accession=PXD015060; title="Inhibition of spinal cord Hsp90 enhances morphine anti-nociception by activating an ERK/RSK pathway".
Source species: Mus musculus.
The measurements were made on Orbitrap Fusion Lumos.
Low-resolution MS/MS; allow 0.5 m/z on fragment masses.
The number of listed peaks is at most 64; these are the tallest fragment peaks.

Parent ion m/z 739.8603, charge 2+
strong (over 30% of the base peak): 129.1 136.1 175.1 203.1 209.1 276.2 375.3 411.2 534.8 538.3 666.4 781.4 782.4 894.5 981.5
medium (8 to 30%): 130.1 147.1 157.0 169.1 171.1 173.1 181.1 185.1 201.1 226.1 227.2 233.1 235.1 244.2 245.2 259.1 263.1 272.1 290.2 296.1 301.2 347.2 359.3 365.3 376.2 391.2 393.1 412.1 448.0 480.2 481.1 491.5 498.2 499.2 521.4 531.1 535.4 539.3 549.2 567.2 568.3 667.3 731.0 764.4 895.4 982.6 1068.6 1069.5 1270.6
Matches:
1. [Gln->pyro-Glu]-QPSDSSIDKYVTR [0.99]
Elemental formula: C63H99N17O24; Theoretical neutral mass: 1477.7049 Da; Error: +0.8 ppm; Matched intensity: 71%; Protein: Huntingtin (Htt, P42859); Position in protein: 618-630; Organism: Mus musculus; Order taken from the database: Q1-P2
Peak identities:
  136.1 imm(Y)
  175.1 y1
  181.1 a2
  209.1 b2
  259.1 y2-NH3
  276.2 y2
  296.1 b3
  375.3 y3
  376.2 y3 13C
  391.2 y6++
  393.1 b4-H2O
  411.2 b4
  412.1 b4 13C
  448.0 y7++
  480.2 b5-H2O
  491.5 y8++
  498.2 b5
  499.2 b5 13C
  534.8 y9++
  538.3 y4
  539.3 y4 13C
  567.2 b6-H2O
  666.4 y5
  667.3 y5 13C
  731.0 precursor-H2O++
  764.4 y6-NH3
  781.4 y6
  782.4 y6 13C
  894.5 y7
  895.4 y7 13C
  981.5 y8
  982.6 y8 13C
  1068.6 y9
  1069.5 y9 13C
  1270.6 y11